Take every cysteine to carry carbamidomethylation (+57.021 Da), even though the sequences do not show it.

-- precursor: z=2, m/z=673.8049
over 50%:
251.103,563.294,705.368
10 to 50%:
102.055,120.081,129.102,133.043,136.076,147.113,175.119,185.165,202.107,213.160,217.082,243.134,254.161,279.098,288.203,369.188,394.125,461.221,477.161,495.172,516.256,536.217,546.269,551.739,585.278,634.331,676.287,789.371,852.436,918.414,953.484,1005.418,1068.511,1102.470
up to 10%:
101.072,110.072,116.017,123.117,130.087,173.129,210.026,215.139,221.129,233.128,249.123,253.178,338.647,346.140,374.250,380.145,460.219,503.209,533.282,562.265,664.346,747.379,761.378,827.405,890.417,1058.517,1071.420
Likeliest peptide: DYDTFAAPYQR
How sure: 0.99
Modifications: none
Chemical formula: C61H83N15O20
Precursor mass error: +1.0 ppm
Explained intensity: 51%
Cleavages seen: 7 of 10
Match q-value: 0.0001
Protein's organism: Ectocarpus siliculosus
Order not fixed by the main ion series: D1-Y2, P8-Q10
Fragment annotation:
101.072 immonium Q
120.081 immonium F
136.076 immonium Y
175.119 y1
217.082 internal DT
221.129 internal TF-28
249.123 internal TF
251.103 a2
279.098 b2
380.145 internal YDT
394.125 b3
460.219 internal APYQ
477.161 b4-18
495.172 b4
546.269 y4-17
563.294 y4
634.331 y5
705.368 y6
852.436 y7
953.484 y8
1068.511 y9

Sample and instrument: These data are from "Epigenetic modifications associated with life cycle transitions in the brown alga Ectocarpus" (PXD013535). The sample material stems from Ectocarpus siliculosus. Sample conditions: strain: Ec32; material: histones from isolated nuclei; extract: acid-extracted histones, SDS-PAGE gel band, protease digest. Proteins were subjected to digestion with trypsin. Fragmentation by HCD; spectra measured on Q Exactive HF-X.